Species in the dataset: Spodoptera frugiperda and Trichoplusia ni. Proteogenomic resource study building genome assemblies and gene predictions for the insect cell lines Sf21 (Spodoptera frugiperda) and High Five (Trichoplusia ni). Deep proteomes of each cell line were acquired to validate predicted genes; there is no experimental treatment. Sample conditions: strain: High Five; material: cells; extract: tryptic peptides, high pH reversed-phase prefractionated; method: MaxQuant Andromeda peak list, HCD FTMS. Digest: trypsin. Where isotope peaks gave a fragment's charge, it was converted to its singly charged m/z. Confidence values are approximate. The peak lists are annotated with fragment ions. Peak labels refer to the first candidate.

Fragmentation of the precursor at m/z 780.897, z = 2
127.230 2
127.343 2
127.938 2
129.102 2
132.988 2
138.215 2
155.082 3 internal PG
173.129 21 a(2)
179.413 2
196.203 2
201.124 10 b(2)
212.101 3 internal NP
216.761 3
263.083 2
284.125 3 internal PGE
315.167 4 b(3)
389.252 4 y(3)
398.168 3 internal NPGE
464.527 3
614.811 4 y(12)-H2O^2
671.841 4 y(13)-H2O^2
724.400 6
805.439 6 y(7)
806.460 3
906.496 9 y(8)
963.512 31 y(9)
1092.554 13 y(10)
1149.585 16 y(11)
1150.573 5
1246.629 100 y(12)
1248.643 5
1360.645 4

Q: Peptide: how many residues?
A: 15 residues in total.

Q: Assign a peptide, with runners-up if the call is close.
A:
- TVNPGEGTSLTDITR, confident

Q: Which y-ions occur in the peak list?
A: y3, y7, y8, y9, y10, y11 and y12.

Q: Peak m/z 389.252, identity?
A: The ion observed at m/z 389.252 is y(3). It represents the last 3 residues (ITR), charge 1+.

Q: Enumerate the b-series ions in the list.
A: b2 and b3.